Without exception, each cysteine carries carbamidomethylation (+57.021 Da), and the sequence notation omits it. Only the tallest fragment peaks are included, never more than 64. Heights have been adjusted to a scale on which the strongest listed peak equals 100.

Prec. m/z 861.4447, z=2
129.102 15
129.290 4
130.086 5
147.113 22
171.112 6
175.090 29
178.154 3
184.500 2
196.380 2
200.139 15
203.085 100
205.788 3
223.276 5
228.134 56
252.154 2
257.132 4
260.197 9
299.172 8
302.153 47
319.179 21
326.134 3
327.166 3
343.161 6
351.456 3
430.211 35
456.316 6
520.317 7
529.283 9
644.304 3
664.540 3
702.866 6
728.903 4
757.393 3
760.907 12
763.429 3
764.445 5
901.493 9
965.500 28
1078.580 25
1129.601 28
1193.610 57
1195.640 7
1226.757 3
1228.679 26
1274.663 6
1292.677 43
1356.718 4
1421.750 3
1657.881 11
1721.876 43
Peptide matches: {"MAVQVDISDKDM(ox)LLK": "99%"}
Formula: C73H128N18O25S2 | Theoretical neutral mass: 1720.8739 Da | Cleavages seen: 9 of 14 | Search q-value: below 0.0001 | From protein: Archaeal thermosome (ths5, A0A060HJE7) | Position in protein: 146-160 | Species: Nitrososphaera viennensis | Observed mass: 1720.875 Da
Assignments:
  203.085 b2
  1193.610 y10
  228.134 int(VQ)
  302.153 b3
  1292.677 y11
  1721.876 p
  430.211 b4
  175.090 a2
  965.500 y8
  1228.679 y11-64
  1078.580 y9
  147.113 y1
  129.102 y1-18
  200.139 int(VQ-28)
  529.283 b5
  260.197 y2
  901.493 y8-64
  299.172 int(AVQ)
  520.317 y4
  456.316 y4-64
  343.161 int(QVD)
  171.112 int(AV)
  1274.663 y11-18
  130.086 y1-17
  757.393 b7
  644.304 b6

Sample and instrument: Derived from Nitrososphaera viennensis EN76. Sample details: strain: EN76; material: cells; treatment: copper limitation (TETA chelator); time: 13 days; extract: TRIzol protein extract. Proteins were digested with trypsin. For these measurements the instrument was Q Exactive Plus. Peaks come from MaxQuant's processed lists, in which most multiply charged fragments are given as 1+.